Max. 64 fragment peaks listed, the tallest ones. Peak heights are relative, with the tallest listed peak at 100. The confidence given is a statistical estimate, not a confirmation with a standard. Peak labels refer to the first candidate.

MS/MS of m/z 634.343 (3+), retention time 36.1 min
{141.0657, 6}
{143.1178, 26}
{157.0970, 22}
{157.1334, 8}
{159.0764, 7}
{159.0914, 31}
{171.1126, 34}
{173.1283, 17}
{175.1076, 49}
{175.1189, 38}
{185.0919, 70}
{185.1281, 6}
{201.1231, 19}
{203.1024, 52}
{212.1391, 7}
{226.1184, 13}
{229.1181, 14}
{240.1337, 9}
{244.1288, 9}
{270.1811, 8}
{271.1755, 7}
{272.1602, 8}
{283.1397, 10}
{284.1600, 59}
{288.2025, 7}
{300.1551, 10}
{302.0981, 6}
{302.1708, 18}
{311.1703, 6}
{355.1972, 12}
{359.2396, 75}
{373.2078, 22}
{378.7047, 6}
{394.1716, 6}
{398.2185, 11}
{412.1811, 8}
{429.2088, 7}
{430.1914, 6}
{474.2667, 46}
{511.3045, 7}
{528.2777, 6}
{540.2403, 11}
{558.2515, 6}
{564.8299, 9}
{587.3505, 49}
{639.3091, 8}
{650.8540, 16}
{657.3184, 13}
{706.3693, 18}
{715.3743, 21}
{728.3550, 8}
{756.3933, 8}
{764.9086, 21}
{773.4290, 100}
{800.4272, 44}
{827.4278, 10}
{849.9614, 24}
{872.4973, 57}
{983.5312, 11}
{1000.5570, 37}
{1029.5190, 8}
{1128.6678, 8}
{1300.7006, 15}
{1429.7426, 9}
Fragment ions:
175.12  y1
288.20  y2
359.24  y3
474.27  y4
587.35  y5
773.43  y6
872.50  y7
1000.56  y8
564.83  y9 2+
1300.70  y11
650.85  y11 2+
1429.74  y12
715.37  y12 2+
764.91  y13 2+
800.43  y14 2+
849.96  y15 2+
203.10  b2
302.17  b3
373.21  b4
1029.52  b10
271.18  y2-NH3
378.70  y6-NH3 2+
983.53  y8-NH3
706.37  y12-H2O 2+
185.09  b2-H2O
284.16  b3-H2O
355.20  b4-H2O
175.11  a2
143.12  internal VA-CO
157.13  internal AL-CO
171.11  internal VA
173.13  internal TV-CO
185.13  internal AL
201.12  internal TV
229.12  internal VE
244.13  internal DK
270.18  internal VAV
272.16  internal TVA
300.16  internal AVE
302.10  internal EGD
429.21  internal GDKQ
430.19  internal EGDK
159.09  immonium W
Assignment: TTVAVEGDKQVWIDALR
Confidence in the match: near certain, 99%
Formula: C84H137N23O27
Bond coverage: 14 of 16
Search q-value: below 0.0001
Neutral mass: 1900.007 Da

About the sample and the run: Taxonomy: Aliivibrio salmonicida LFI1238. Sample details: strain: LFI1238; medium: minimal medium with 1% beta-chitin as sole carbon source; time: mid-exponential phase. For digestion, trypsin was used. Spectra from Q Exactive, fragmentation method HCD.